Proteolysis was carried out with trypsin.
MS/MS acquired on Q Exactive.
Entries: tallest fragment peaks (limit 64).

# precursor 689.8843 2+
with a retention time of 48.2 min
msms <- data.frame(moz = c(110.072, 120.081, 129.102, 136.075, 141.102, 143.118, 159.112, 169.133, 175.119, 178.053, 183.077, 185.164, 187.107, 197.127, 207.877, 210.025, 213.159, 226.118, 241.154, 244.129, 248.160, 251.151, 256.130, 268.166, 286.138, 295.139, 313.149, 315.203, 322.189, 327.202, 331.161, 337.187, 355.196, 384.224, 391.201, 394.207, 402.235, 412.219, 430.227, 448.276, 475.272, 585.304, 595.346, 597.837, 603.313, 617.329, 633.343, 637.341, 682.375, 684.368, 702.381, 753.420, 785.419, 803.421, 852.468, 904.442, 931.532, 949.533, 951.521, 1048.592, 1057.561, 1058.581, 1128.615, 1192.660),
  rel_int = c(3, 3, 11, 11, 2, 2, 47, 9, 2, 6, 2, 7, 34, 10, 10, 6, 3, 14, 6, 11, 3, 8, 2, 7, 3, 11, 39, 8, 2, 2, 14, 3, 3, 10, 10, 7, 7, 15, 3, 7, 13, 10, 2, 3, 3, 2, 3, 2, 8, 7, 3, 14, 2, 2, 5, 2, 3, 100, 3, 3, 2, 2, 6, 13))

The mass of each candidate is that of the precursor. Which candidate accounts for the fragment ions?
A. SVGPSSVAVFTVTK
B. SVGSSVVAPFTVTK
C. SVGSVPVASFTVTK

SVGSVPVASFTVTK, candidate C. Looking at matched b and y ions, we get 6 for A, 8 for B and 14 for C.

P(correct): 99%
Interpreted peaks:
ion	m/z
F immonium	120.081
y1-H2O	129.102
a2	159.112
VP-CO internal	169.133
b2	187.107
VP internal	197.127
b3-H2O	226.118
b3	244.129
y2	248.160
PVA internal	268.166
b4-H2O	313.149
b4	331.161
PVAS internal	355.196
a5	402.235
b5-H2O	412.219
b5	430.227
y4	448.276
y9^2	475.272
y5	595.346
PVASFT internal	603.313
y6	682.375
y7	753.420
y8	852.468
y9-H2O	931.532
y9	949.533
y10	1048.592
y12	1192.660